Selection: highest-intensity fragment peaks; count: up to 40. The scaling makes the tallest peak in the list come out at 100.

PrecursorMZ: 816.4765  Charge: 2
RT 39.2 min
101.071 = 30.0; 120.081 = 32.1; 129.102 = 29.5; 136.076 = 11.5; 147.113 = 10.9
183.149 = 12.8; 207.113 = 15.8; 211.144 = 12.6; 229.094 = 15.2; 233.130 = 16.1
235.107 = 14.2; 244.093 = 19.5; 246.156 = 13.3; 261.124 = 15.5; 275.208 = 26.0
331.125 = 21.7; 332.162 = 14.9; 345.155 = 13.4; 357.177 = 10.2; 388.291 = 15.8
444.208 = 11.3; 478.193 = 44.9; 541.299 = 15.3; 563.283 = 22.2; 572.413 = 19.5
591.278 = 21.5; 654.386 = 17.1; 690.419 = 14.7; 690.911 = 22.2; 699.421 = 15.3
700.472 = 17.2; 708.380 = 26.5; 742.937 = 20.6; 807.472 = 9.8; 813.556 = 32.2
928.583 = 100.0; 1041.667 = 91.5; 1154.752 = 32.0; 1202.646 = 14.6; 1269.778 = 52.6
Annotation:
101.071 Imm-Q
120.081 Imm-F
129.102 y1-H2O+
147.113 y1+
207.113 a2+
235.107 b2+
244.093 internal QD
275.208 y2+
331.125 internal SQD
345.155 b3-H2O+
357.177 internal QDL
388.291 y3+
444.208 internal SQDL
478.193 b4+
563.283 a5+
572.413 y5+
591.278 b5+
690.419 y12-H2O++
690.911 y12-NH3++
699.421 y12++
700.472 y6+
742.937 y13++
807.472 precursor-H2O++
813.556 y7+
928.583 y8+
1041.667 y9+
1154.752 y10+
1269.778 y11+
First choice: FSQDLIDLQALIKK, 99%
Formula: C75H126N18O22 | Calculated monoisotopic mass: 1630.9294 Da | Error: +5.5 ppm | Cleavages seen: 12 of 13 | Source protein: Pyruvate kinase (Celly_1256, F0RGQ5) | Protein's organism: Cellulophaga lytica

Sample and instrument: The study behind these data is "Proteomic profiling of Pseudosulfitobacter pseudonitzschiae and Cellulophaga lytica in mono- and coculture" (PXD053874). The study's record names Cellulophaga lytica and Pseudosulfitobacter pseudonitzschiae. Sample details: material: cells from agar colonies; medium: RMAR agar (1.2% agar). Proteins were digested with trypsin. MS2 spectra: HCD, acquired on Orbitrap Exploris 480.